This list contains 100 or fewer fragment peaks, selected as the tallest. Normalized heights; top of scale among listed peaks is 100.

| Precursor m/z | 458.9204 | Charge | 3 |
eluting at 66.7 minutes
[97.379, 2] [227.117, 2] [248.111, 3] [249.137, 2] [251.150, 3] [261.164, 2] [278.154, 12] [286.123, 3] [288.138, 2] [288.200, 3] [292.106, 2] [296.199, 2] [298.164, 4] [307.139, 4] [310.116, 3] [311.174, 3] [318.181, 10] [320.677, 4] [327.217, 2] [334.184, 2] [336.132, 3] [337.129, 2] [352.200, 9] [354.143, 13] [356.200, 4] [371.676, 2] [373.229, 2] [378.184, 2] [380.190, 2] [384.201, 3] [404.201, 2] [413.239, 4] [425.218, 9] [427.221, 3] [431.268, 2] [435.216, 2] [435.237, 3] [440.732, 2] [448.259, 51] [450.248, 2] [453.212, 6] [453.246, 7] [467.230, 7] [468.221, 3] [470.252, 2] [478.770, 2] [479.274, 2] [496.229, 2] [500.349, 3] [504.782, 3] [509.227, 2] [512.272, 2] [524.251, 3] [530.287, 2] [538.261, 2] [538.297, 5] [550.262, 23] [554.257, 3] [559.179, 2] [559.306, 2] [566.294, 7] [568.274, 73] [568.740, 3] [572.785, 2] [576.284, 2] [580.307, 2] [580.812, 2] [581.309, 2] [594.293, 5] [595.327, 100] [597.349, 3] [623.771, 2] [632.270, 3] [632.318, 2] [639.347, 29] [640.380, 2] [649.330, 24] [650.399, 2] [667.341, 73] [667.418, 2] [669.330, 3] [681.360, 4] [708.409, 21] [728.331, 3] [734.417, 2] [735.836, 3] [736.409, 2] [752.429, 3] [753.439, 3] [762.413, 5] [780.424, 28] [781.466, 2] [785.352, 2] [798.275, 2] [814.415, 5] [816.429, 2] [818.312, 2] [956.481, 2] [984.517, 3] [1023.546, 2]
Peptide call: TIHTDVLFGLMK
Match probability: 0.99
PTMs: none | Chemical formula: C63H103N15O17S | Monoisotopic mass: 1373.7377 Da | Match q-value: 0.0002 | Observed mass: 1373.739 Da
What each peak is: internal IH at 251.150; y2 at 278.154; y5^2 at 298.164; internal LFG at 318.181; b3-18 at 334.184; internal HTD-18 at 336.132; b3 at 352.200; internal HTD at 354.143; y3-18 at 373.229; internal LFGL at 431.268; b4-18 at 435.237; y4 at 448.259; internal HTDV at 453.212; b4 at 453.246; b5-18 at 550.262; b5 at 568.274; y10^2 at 580.812; y10^2+i at 581.309; y5 at 595.327; a6 at 639.347; b6-18 at 649.330; b6 at 667.341; y6 at 708.409; a7 at 752.429; b7-18 at 762.413; b7 at 780.424; b9 at 984.517; y9 at 1023.546

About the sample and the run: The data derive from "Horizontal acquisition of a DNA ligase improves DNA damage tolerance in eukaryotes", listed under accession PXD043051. Source species: Adineta vaga. Sample conditions: material: whole animal soluble protein extract. Proteins were digested with trypsin. The spectra were recorded on timsTOF Pro.